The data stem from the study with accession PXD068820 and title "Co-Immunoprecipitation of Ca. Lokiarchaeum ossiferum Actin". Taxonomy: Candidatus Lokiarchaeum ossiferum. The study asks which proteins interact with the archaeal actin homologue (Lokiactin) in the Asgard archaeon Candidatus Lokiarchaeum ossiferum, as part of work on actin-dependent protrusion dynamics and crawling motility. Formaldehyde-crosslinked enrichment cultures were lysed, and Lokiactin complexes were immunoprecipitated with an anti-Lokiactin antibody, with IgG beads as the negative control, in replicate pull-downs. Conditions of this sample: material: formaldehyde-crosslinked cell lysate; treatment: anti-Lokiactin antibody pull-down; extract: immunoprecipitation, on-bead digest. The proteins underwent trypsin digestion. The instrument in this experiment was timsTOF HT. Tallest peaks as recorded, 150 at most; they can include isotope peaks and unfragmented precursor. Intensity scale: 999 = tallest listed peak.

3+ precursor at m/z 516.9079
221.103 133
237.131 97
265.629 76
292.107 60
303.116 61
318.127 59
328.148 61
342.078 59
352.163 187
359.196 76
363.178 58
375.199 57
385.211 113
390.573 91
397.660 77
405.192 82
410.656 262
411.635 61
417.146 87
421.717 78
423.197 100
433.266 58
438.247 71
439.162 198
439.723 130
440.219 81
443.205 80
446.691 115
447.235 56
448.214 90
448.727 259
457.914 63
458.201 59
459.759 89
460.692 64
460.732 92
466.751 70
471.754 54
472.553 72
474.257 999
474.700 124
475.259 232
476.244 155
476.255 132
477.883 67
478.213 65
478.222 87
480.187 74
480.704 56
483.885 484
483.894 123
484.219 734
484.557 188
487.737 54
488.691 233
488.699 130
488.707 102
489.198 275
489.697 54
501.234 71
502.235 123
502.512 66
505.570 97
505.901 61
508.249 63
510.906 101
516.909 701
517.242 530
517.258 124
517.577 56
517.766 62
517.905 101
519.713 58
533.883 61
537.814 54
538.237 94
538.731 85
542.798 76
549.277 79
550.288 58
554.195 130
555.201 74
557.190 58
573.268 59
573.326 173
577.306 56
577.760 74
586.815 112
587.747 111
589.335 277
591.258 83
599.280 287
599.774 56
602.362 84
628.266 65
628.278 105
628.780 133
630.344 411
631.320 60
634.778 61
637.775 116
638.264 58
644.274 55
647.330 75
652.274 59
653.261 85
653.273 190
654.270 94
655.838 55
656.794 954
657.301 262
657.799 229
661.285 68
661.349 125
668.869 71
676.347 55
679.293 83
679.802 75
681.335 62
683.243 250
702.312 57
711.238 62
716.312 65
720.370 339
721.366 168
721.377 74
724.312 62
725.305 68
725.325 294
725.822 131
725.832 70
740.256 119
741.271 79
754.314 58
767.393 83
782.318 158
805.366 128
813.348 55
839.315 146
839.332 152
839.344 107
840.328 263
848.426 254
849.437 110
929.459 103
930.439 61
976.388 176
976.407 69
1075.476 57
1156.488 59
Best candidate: VHDWDEHGVPTEK
Assignment confidence: 99%
Next best: n/a
Mods: none | Molecular formula: C68H97N19O23 | Precursor error: +0.9 ppm | Intensity explained: 47% | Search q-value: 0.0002 | Protein: Tungsten-containing aldehyde ferredoxin oxidoreductase (NEF87_000184, A0ABY6HK49) | Organism: Candidatus Lokiarchaeum | Precursor neutral mass: 1547.702 Da | Order not fixed by the main ion series: P10-K13
Ion assignments:
b2: 237.131
b5-H2O 2+: 318.127
PTE internal: 328.148
b3: 352.163
y3-H2O: 359.196
y7-H2O 2+: 375.199
EHGV internal: 423.197
y8-H2O 2+: 439.723
y8-NH3 2+: 440.219
y8 2+: 448.727
y4: 474.257
y4 isotope: 475.259
y12 3+: 483.885
y12 3+ isotope: 484.219
y12 3+ 2nd isotope: 484.557
b8 2+: 488.699
precursor-H2O 3+: 510.906
precursor 3+: 516.909
precursor 3+ isotope: 517.242
precursor 3+ 2nd isotope: 517.577
b4: 538.237
y5: 573.326
b10-H2O 2+: 577.760
y10 2+: 599.280
b11-H2O 2+: 628.278
b11-H2O 2+ isotope: 628.780
y6: 630.344
b5: 653.273
y11 2+: 656.794
y11 2+ isotope: 657.301
y11 2+ 2nd isotope: 657.799
y12-H2O 2+: 716.312
y12 2+: 725.325
y12 2+ isotope: 725.822
y12 2+ isotope: 725.832
a6: 754.314
y7: 767.393
b6: 782.318
b8: 976.388
b9: 1075.476